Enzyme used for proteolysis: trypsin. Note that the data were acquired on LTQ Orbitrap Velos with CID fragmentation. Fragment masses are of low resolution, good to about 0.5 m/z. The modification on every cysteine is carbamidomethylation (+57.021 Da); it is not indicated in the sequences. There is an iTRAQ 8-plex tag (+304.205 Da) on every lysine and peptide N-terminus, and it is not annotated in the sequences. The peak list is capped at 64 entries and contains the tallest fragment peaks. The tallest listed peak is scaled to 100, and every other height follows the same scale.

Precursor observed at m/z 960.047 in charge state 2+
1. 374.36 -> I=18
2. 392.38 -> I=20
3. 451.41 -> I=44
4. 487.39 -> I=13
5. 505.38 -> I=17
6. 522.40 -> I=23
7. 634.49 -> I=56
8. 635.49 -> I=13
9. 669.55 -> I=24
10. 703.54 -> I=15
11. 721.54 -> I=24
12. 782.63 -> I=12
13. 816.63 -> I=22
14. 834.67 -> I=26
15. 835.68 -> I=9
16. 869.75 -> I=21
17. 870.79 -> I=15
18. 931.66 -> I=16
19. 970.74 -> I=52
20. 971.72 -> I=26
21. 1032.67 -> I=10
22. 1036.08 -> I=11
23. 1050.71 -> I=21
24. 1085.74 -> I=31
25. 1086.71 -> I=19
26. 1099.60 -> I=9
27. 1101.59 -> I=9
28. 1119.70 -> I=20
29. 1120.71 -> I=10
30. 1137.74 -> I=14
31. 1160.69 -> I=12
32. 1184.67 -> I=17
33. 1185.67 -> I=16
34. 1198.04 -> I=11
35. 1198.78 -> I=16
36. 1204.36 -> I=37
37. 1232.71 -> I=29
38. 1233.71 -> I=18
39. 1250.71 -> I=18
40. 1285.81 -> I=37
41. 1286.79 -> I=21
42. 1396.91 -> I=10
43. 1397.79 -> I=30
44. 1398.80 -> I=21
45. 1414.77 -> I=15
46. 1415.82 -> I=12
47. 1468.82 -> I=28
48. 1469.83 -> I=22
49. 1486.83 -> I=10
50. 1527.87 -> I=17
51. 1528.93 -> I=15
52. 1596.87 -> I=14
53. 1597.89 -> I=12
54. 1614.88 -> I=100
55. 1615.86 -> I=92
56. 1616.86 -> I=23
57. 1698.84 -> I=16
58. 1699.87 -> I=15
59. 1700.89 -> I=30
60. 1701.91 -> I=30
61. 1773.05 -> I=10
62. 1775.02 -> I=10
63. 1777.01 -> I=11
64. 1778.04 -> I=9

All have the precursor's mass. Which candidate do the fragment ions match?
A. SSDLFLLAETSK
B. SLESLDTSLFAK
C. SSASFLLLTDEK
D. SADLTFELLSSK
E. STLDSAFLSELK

B, SLESLDTSLFAK.

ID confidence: very strong
Interpreted peaks:
634.49  b3
970.74  y6
451.41  y1
1285.81  y9
1085.74  y7
1397.79  b10
1232.71  b9-H2O
1468.82  b11
971.72  y6 iso1
834.67  b5
669.55  y3
721.54  b4
522.40  y2
1469.83  b11 iso1
816.63  b5-H2O
869.75  y5
1050.71  b7
1398.80  b10 iso1
1286.79  y9 iso1
392.38  b1
1119.70  b8-H2O
1086.71  y7 iso1
1233.71  b9-H2O iso1
1250.71  b9
505.38  b2
1527.87  y11
1198.78  y8
931.66  b6-H2O
1528.93  y11 iso1
1414.77  y10
870.79  y5 iso1
703.54  b4-H2O
1137.74  b8
487.39  b2-H2O
635.49  b3 iso1
1415.82  y10 iso1
782.63  y4
1396.91  y10-H2O
1120.71  b8-H2O iso1
1032.67  b7-H2O
835.68  b5 iso1